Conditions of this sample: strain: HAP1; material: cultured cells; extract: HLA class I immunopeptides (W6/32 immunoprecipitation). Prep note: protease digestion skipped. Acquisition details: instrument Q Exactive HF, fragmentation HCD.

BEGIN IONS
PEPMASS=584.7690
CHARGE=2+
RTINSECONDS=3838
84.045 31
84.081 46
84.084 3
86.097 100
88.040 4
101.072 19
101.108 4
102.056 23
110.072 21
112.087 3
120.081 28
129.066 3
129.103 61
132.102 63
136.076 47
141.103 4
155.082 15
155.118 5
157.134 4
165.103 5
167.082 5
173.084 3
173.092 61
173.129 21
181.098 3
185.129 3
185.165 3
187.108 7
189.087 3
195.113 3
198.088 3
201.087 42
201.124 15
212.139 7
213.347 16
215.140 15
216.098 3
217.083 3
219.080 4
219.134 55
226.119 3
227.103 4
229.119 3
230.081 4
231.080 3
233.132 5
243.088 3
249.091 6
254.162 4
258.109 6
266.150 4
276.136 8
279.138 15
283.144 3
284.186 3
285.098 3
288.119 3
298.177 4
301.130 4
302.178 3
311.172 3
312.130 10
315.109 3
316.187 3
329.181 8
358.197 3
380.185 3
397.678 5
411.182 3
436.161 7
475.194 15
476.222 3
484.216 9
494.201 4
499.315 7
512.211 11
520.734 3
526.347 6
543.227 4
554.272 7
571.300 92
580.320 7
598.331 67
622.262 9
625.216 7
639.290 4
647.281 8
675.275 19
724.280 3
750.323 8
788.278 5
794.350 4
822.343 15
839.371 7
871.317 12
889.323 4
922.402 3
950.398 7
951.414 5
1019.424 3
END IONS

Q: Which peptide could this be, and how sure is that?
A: AESSHYFQSL (0.99)

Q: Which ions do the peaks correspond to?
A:
132.102  y1
219.134  y2
201.087  b2
288.119  b3
512.211  b5
675.275  b6
822.343  b7
950.398  b8
201.124  y2-H2O
329.181  y3-H2O
951.414  y8-NH3
494.201  b5-H2O
1019.424  b9-H2O
173.092  a2
484.216  a5
647.281  a6
794.350  a7
922.402  a8
189.087  ES-CO internal
198.088  QS-H2O internal
216.098  QS internal
217.083  ES internal
276.136  FQ internal
301.130  HY internal
312.130  SSH internal
475.194  SSHY internal
84.045  imm(E-H2O)
86.097  imm(L/I)
101.072  imm(Q)
102.056  imm(E)
110.072  imm(H)
120.081  imm(F)
136.076  imm(Y)

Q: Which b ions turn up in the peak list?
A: b2, b3, b5, b6, b7 and b8.

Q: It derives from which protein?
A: Zinc finger SWIM domain-containing protein 1 (ZSWIM1, Q9BR11), residues 249 to 258.